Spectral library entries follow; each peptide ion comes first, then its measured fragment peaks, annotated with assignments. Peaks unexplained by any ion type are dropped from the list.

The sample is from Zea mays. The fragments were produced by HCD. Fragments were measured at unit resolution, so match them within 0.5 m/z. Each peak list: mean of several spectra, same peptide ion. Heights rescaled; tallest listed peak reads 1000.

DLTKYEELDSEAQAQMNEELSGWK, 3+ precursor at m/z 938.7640
129.30 (660) (y(1)-H2O)
136.03 (286) (immonium Y)
147.14 (271) (y(1))
159.14 (337) (immonium W)
229.17 (411) (b(2))
311.21 (262) (b(5)^2+)
390.30 (378) (y(3))
477.29 (625) (y(4))
590.45 (367) (y(5))
719.54 (357) (y(6))
750.47 (325) (b(6))
797.58 (293) (b(14)^2+)
848.53 (376) (y(7))
879.52 (657) (b(7))
880.53 (432) (b(7) iso1)
962.56 (950) (y(8))
963.66 (362) (y(8) iso1)
992.64 (415) (b(8))
1093.57 (1000) (y(9))
1094.60 (512) (y(9) iso1)
1107.66 (459) (b(9))
1221.65 (844) (y(10))
1222.60 (499) (y(10) iso1)
1292.65 (935) (y(11))
Chance of being right: 99%